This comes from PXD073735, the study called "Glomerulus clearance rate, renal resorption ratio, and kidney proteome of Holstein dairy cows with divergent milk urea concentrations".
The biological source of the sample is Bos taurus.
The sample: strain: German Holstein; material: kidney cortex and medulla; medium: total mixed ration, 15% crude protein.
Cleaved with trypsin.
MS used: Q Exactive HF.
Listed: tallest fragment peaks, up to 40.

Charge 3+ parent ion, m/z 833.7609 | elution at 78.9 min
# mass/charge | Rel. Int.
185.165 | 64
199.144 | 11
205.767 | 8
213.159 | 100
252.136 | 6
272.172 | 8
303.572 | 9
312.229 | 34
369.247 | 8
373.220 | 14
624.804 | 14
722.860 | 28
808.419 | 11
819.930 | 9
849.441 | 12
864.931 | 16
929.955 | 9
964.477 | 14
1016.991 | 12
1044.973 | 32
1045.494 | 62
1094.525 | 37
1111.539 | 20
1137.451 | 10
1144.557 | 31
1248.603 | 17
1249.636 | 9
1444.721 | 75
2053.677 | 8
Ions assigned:
a2	185.165
internal VV	199.144
b2	213.159
y2	272.172
b3	312.229
internal IVVG	369.247
y3	373.220
y10²⁺	624.804
y12²⁺	722.860
y7	849.441
y15²⁺	864.931
y8	964.477
y19²⁺	1094.525
y9	1111.539
y10	1248.603
y12	1444.721
Interpretation: VIVVGC[Propionamide]ENGLPVHFDESFITPR, probability 90%
Formula: C113H175N29O33S
Share of listed intensity explained: 69%
Cleavages seen: 10 of 21
Organism: Bos taurus
Precursor neutral mass: 2498.261 Da